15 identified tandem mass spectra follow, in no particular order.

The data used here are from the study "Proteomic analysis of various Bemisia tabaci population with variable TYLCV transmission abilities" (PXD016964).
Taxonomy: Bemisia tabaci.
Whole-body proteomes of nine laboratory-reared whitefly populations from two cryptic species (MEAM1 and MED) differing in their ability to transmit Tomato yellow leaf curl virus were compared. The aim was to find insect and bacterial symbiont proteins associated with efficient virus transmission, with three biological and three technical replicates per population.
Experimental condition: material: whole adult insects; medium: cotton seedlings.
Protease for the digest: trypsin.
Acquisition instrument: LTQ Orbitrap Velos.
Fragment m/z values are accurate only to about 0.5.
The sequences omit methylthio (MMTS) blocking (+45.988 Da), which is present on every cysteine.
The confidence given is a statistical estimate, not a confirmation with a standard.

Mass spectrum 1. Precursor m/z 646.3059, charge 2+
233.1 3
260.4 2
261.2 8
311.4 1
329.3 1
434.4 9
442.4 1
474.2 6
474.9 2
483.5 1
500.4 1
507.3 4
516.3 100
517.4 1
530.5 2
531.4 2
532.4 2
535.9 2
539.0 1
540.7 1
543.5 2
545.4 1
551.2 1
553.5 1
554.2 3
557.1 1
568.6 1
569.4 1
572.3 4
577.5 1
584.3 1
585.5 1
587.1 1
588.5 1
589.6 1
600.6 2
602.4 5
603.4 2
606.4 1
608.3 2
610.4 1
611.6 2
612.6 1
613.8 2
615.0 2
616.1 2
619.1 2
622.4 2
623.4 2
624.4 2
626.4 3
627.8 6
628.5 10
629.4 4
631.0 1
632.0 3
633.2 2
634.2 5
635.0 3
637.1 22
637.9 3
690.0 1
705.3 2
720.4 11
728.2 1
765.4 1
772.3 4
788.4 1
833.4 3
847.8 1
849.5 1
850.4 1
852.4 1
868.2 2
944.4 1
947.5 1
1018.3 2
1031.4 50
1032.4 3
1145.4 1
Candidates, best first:
  MEPTISEEDIK 98%
Marked peaks:
720.4 → y6
833.4 → y7
1031.4 → y9
516.3 → y9^2
261.2 → b2
572.3 → b5
1032.4 → b9
554.2 → b5-H2O
233.1 → a2
637.1 → precursor-H2O^2

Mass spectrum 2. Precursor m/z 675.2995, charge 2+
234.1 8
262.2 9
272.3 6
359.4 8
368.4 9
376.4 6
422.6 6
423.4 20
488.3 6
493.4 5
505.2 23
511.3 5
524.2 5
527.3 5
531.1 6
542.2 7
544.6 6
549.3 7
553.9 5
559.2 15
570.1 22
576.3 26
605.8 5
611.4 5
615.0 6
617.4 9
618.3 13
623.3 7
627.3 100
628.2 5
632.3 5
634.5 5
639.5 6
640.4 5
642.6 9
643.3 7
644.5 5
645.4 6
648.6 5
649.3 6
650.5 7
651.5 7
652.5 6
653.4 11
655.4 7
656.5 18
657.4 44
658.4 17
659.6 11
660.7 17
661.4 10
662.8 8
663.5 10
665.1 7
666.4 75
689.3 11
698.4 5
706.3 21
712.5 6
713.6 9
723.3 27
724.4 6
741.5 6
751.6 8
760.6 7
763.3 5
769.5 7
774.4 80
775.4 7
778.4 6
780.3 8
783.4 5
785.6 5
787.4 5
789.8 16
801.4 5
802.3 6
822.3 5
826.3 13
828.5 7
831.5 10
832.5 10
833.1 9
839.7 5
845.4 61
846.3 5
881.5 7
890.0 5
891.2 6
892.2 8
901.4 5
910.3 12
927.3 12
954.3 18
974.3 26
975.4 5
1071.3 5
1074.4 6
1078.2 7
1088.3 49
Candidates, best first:
  NFNEAFGFM(+15.99)TR 99%
Marked peaks:
570.1 → y4
627.3 → y5
774.4 → y6
845.4 → y7
974.3 → y8
1088.3 → y9
618.3 → y10^2
262.2 → b2
505.2 → b4
576.3 → b5
723.3 → b6
780.3 → b7
927.3 → b8
1074.4 → b9
559.2 → b5-NH3
706.3 → b6-NH3
763.3 → b7-NH3
910.3 → b8-NH3
234.1 → a2
423.4 → y7^2 or y3
666.4 → precursor-H2O^2
628.2 → y5 iso1
724.4 → b6 iso1
775.4 → y6 iso1
846.3 → y7 iso1
975.4 → y8 iso1

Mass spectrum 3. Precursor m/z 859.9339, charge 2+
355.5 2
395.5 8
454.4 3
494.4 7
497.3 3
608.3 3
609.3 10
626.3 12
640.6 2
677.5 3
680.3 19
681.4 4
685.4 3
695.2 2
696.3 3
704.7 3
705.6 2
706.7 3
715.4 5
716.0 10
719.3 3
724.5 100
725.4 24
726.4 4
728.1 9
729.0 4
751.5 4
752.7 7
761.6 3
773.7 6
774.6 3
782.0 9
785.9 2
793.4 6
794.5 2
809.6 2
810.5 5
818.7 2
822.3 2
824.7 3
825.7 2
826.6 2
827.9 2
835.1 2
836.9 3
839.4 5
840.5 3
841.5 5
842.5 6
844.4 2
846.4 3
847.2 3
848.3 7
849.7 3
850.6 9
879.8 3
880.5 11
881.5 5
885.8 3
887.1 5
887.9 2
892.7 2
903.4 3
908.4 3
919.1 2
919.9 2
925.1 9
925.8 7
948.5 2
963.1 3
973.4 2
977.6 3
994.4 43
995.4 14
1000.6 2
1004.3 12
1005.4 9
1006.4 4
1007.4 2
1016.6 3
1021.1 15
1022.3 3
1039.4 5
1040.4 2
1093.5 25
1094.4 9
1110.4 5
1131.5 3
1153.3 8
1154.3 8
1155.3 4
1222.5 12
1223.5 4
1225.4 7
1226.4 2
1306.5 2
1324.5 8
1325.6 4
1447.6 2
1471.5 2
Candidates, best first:
  VGDPQEVNSIADVFTK 99%
Marked peaks:
494.4 → y4
680.3 → y6
793.4 → y7
880.5 → y8
994.4 → y9
1222.5 → y11
724.5 → y13^2
782.0 → y14^2
497.3 → b5
626.3 → b6
839.4 → b8
1039.4 → b10
1110.4 → b11
608.3 → b6-H2O
822.3 → b8-NH3
908.4 → b9-H2O
609.3 → y5 or b6-NH3
1093.5 → y10 or b11-NH3
850.6 → precursor-H2O^2
681.4 → y6 iso1
794.5 → y7 iso1
840.5 → b8 iso1
881.5 → y8 iso1
995.4 → y9 iso1
1040.4 → b10 iso1
1223.5 → y11 iso1

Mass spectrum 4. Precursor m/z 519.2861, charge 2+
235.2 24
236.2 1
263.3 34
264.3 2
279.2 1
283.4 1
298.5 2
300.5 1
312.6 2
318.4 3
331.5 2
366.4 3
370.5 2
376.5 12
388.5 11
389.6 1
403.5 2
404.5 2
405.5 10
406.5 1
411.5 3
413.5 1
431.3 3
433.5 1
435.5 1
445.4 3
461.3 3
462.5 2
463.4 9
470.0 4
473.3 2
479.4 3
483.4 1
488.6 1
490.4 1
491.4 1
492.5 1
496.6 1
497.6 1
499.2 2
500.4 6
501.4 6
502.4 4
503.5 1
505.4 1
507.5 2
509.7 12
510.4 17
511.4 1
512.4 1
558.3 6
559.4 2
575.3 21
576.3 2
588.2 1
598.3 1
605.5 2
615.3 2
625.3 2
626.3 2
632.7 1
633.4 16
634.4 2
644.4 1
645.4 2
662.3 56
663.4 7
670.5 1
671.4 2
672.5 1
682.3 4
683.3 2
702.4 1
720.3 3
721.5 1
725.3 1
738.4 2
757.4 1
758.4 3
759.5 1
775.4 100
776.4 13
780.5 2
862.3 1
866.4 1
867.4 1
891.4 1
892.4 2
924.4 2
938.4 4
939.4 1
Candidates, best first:
  VYISGISGNK 99%
Marked peaks:
318.4 → y3
405.5 → y4
575.3 → y6
662.3 → y7
775.4 → y8
388.5 → y8^2
470.0 → y9^2
263.3 → b2
376.5 → b3
463.4 → b4
633.4 → b6
720.3 → b7
500.4 → y5-H2O
501.4 → y5-NH3
558.3 → y6-NH3
758.4 → y8-NH3
445.4 → b4-H2O
235.2 → a2
510.4 → precursor-H2O^2
406.5 → y4 iso1
559.4 → y6-NH3 iso1
576.3 → y6 iso1
634.4 → b6 iso1
663.4 → y7 iso1
721.5 → b7 iso1
776.4 → y8 iso1

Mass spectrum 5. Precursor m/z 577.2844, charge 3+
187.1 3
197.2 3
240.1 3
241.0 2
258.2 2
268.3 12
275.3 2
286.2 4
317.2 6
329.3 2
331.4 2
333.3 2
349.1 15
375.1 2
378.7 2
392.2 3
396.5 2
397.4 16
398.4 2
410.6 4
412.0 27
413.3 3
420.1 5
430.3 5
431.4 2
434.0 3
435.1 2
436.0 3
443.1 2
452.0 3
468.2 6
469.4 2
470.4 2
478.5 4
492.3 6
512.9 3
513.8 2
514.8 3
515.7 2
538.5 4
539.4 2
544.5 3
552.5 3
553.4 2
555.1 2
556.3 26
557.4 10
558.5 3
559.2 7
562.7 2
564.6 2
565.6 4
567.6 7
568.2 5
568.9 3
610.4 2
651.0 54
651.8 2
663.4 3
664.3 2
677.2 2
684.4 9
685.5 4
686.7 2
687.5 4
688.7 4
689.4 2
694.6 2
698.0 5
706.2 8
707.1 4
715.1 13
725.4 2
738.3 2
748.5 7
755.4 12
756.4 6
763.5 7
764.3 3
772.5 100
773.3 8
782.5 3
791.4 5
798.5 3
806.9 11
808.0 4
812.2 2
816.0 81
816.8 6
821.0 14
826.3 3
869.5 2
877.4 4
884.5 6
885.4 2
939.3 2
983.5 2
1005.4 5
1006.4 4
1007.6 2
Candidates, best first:
  VSDQPVEAIQSYHEK 99%
Marked peaks:
663.4 → y5
791.4 → y6
651.0 → y11^2
715.1 → y12^2
772.5 → y13^2
816.0 → y14^2
187.1 → b2
430.3 → b4
755.4 → b7
826.3 → b8
806.9 → y14-H2O^2
412.0 → b4-H2O
706.2 → y12-H2O^2 or y12-NH3^2
431.4 → b4 iso1
664.3 → y5 iso1
756.4 → b7 iso1

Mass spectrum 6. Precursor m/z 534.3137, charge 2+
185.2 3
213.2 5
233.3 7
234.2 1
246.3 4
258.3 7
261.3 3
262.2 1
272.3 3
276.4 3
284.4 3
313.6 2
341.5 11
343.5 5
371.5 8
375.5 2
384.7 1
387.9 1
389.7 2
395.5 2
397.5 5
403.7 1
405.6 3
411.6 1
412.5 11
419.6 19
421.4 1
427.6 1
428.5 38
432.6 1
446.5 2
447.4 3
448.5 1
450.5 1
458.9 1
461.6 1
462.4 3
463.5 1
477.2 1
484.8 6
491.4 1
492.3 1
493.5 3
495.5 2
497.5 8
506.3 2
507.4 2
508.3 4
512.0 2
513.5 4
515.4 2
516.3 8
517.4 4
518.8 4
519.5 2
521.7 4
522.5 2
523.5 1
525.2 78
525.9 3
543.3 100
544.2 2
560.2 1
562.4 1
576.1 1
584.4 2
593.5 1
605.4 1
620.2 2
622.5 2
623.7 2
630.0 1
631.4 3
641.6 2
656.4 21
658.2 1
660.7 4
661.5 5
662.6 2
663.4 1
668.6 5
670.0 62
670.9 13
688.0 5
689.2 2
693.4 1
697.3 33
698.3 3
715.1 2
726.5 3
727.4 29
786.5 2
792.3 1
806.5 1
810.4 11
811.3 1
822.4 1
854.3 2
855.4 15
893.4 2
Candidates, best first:
  VLQALPAEAR 99%
Marked peaks:
246.3 → y2
543.3 → y5
656.4 → y6
727.4 → y7
855.4 → y8
428.5 → y8^2
213.2 → b2
412.5 → b4
508.3 → b5-NH3
185.2 → a2
544.2 → y5 iso1

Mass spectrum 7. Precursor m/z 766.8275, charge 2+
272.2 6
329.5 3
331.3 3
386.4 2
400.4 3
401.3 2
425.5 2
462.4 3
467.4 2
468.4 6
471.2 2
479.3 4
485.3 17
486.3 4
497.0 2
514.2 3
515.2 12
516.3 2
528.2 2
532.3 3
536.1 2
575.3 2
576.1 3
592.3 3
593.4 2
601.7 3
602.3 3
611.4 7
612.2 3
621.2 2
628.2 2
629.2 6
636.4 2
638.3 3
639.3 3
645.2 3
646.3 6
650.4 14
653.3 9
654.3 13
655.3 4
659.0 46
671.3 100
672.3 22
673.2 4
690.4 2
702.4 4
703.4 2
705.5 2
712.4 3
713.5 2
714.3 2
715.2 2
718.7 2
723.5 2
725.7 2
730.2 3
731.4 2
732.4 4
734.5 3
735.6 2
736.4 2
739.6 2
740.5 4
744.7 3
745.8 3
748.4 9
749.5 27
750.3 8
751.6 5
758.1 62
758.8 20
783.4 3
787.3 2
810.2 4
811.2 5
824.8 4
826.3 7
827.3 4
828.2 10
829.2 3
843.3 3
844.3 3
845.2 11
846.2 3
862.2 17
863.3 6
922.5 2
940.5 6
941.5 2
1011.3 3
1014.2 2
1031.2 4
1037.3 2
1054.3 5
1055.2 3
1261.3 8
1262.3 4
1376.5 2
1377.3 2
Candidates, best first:
  SENMNNGDGEGRPR 99%
Marked peaks:
272.2 → y2
485.3 → y4
671.3 → y6
843.3 → y8
659.0 → y12^2
576.1 → b5
690.4 → b6
862.2 → b8
1261.3 → b12
653.3 → y6-H2O
654.3 → y6-NH3
826.3 → y8-NH3
940.5 → y9-NH3
730.2 → b7-NH3
844.3 → b8-H2O
845.2 → b8-NH3
1031.2 → b10-NH3
758.1 → precursor-H2O^2
758.8 → precursor-NH3^2
486.3 → y4 iso1
655.3 → y6-NH3 iso1
827.3 → y8-NH3 iso1
846.2 → b8-NH3 iso1
863.3 → b8 iso1
941.5 → y9-NH3 iso1
1262.3 → b12 iso1

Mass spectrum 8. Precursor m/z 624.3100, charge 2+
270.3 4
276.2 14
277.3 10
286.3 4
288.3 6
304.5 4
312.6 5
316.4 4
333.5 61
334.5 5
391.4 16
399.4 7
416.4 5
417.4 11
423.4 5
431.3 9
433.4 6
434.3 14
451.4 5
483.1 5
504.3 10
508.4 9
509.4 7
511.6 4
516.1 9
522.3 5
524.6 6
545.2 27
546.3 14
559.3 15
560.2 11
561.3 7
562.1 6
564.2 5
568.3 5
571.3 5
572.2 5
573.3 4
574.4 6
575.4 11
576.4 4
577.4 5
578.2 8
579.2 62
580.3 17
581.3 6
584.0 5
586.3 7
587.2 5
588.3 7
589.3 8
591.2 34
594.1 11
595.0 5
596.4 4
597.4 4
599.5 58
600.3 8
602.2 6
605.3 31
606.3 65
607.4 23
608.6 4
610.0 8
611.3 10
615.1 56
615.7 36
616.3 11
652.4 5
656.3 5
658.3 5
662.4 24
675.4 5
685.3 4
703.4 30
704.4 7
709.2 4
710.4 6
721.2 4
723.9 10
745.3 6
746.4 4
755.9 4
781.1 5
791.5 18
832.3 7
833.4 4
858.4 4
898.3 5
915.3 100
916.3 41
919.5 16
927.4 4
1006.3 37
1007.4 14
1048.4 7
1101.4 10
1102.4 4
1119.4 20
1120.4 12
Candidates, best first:
  KLSSSAEPDWK 90%
Marked peaks:
545.2 → y4
745.3 → y6
832.3 → y7
919.5 → y8
1006.3 → y9
1119.4 → y10
574.4 → b6
703.4 → b7
915.3 → b9
1101.4 → b10
656.3 → y5-H2O
685.3 → b7-H2O
898.3 → b9-NH3
615.1 → precursor-H2O^2
704.4 → b7 iso1
833.4 → y7 iso1
916.3 → b9 iso1
1007.4 → y9 iso1
1120.4 → y10 iso1

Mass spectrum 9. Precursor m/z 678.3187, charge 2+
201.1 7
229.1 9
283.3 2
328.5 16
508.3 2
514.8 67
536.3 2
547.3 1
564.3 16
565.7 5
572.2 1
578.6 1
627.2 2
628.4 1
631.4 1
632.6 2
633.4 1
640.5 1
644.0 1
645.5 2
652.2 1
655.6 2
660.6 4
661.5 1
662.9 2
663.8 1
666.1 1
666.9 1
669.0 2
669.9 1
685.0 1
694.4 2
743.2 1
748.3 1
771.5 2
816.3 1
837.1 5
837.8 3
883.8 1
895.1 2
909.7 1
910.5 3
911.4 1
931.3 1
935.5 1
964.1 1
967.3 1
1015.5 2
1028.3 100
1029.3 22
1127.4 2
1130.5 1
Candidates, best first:
  DLVPDMNNFYK 99%
Marked peaks:
1028.3 → y8
514.8 → y8^2
564.3 → y9^2
229.1 → b2
328.5 → b3
201.1 → a2
1029.3 → y8 iso1

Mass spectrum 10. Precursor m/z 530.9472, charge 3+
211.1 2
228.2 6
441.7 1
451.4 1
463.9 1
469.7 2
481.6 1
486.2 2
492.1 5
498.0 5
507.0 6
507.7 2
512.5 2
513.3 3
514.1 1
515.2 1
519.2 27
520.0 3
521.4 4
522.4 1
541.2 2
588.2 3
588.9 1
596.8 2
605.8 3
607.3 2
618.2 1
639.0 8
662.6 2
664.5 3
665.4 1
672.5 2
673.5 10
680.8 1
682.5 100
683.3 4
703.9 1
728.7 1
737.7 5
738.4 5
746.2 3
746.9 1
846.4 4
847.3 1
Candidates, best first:
  VQSTYPLHDVYIR 99%
Marked peaks:
507.0 → y8^2
639.0 → y10^2
682.5 → y11^2
228.2 → b2
521.4 → b9^2
673.5 → y11-H2O^2
211.1 → b2-NH3

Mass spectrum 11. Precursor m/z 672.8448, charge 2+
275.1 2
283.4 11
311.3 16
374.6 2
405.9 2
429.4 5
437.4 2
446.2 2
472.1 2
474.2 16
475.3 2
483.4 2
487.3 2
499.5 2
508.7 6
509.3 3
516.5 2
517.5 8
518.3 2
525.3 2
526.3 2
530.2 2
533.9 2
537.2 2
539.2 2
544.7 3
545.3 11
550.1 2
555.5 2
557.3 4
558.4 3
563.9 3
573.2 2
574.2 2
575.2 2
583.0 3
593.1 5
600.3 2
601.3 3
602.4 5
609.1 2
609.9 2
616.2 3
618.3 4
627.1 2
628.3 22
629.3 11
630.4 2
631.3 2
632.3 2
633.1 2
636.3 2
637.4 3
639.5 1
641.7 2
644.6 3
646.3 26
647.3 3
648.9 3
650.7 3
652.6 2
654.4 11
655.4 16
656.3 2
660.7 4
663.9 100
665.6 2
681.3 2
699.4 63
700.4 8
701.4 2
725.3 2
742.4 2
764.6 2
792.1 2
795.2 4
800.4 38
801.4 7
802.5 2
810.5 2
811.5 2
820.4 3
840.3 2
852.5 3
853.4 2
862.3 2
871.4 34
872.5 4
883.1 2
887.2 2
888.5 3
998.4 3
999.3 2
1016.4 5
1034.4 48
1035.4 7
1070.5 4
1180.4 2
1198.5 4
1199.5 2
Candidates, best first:
  FYYATPDLVQK 99%
Marked peaks:
487.3 → y4
602.4 → y5
699.4 → y6
800.4 → y7
871.4 → y8
1034.4 → y9
311.3 → b2
474.2 → b3
545.3 → b4
646.3 → b5
1070.5 → b9
1198.5 → b10
628.3 → b5-H2O
283.4 → a2
517.5 → a4
618.3 → a5
663.9 → precursor-H2O^2
475.3 → b3 iso1
629.3 → b5-H2O iso1
647.3 → b5 iso1
700.4 → y6 iso1
801.4 → y7 iso1
872.5 → y8 iso1
1035.4 → y9 iso1
1199.5 → b10 iso1

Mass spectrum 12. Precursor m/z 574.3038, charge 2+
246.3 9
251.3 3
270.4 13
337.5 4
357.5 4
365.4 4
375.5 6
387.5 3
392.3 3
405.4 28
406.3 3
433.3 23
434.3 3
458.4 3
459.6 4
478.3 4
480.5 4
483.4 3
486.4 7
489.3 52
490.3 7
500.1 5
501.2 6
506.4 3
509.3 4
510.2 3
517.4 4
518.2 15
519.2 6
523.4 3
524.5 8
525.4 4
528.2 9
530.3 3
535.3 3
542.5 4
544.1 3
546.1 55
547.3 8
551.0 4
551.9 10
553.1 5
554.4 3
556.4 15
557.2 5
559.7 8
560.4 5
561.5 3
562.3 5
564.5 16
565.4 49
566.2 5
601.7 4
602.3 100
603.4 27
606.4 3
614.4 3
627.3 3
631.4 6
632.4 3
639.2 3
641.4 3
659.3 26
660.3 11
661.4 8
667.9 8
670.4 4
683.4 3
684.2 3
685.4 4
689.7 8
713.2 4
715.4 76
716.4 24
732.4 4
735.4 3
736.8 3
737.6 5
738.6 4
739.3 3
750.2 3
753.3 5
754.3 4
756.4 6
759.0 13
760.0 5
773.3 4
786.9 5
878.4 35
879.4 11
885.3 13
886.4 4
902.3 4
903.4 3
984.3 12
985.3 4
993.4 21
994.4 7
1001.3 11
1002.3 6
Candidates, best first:
  GPDYILNEVK 99%
Marked peaks:
246.3 → y2
489.3 → y4
602.3 → y5
715.4 → y6
878.4 → y7
993.4 → y8
270.4 → b3
433.3 → b4
659.3 → b6
773.3 → b7
1001.3 → b9
528.2 → b5-H2O
641.4 → b6-H2O
756.4 → b7-NH3
885.3 → b8-NH3
984.3 → b9-NH3
546.1 → b5 or y9^2
565.4 → precursor-H2O^2
434.3 → b4 iso1
490.3 → y4 iso1
603.4 → y5 iso1
660.3 → b6 iso1
716.4 → y6 iso1
879.4 → y7 iso1
886.4 → b8-NH3 iso1
985.3 → b9-NH3 iso1
994.4 → y8 iso1
1002.3 → b9 iso1

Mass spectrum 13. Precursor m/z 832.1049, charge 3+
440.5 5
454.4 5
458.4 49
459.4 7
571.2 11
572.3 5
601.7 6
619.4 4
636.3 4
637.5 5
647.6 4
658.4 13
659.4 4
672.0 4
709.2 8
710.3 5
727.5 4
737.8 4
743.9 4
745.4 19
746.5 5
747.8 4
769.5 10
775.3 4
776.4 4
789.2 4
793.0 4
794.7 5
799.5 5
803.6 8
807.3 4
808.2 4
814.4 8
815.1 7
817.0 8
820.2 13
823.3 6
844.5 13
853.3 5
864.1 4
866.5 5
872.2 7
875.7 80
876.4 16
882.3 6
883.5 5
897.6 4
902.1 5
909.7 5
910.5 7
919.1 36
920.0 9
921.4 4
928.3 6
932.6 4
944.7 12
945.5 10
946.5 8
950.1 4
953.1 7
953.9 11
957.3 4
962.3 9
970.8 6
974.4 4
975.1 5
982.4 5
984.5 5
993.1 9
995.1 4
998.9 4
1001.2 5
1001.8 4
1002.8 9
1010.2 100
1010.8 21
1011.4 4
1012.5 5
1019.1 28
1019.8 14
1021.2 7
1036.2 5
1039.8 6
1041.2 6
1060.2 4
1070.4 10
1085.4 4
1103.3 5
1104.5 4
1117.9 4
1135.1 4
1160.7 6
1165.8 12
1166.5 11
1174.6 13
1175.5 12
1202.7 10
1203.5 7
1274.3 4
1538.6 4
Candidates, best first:
  LIGAVGTGAESFVACDLVSSLPTIK 99%
Marked peaks:
458.4 → y4
571.2 → y5
658.4 → y6
745.4 → y7
844.5 → y8
1021.2 → y20^2
1070.4 → y21^2
454.4 → b5
1202.7 → b13
769.5 → b16^2
875.7 → b18^2
919.1 → b19^2
962.3 → b20^2
1019.1 → b21^2
1174.6 → b24^2
1010.2 → b21-H2O^2
1165.8 → b24-H2O^2
953.9 → b20-H2O^2 or b20-NH3^2
459.4 → y4 iso1
572.3 → y5 iso1
659.4 → y6 iso1
746.5 → y7 iso1

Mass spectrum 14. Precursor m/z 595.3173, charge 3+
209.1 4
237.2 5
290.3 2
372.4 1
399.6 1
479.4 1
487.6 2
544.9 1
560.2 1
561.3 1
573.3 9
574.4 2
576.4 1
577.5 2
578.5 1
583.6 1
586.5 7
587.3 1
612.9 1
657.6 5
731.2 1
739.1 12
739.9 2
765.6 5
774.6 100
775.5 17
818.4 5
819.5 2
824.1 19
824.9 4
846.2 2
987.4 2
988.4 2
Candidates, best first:
  HVAYIGRPTAASPATGSK 90%
Marked peaks:
987.4 → y11
657.6 → y14^2
739.1 → y15^2
774.6 → y16^2
824.1 → y17^2
237.2 → b2
290.3 → b3-H2O
209.1 → a2
988.4 → y11 iso1

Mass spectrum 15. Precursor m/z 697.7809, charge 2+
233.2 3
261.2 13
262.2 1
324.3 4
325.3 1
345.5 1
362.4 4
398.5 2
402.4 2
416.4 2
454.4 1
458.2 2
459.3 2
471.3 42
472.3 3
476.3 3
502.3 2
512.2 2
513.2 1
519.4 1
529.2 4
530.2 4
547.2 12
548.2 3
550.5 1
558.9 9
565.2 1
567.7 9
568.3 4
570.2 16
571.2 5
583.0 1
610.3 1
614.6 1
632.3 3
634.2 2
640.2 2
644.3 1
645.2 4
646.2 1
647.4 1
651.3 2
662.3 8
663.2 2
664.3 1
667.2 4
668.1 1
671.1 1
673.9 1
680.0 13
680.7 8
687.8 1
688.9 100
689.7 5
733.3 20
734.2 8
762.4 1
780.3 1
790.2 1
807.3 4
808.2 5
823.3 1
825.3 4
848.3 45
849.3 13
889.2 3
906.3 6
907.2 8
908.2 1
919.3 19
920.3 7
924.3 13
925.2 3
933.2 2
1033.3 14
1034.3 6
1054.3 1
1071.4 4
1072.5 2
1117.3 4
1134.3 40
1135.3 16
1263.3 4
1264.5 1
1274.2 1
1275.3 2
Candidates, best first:
  METNADYVFCR 99%
Marked peaks:
471.3 → y3
570.2 → y4
733.3 → y5
848.3 → y6
919.3 → y7
1033.3 → y8
1134.3 → y9
567.7 → y9^2
632.3 → y10^2
261.2 → b2
547.2 → b5
662.3 → b6
825.3 → b7
924.3 → b8
1071.4 → b9
558.9 → y9-H2O^2
529.2 → b5-H2O
530.2 → b5-NH3
645.2 → b6-NH3
807.3 → b7-H2O
808.2 → b7-NH3
906.3 → b8-H2O
233.2 → a2
634.2 → a6
688.9 → precursor-H2O^2
472.3 → y3 iso1
548.2 → b5 iso1
571.2 → y4 iso1
646.2 → b6-NH3 iso1
663.2 → b6 iso1
734.2 → y5 iso1
849.3 → y6 iso1
920.3 → y7 iso1
925.2 → b8 iso1
1034.3 → y8 iso1
1072.5 → b9 iso1
1135.3 → y9 iso1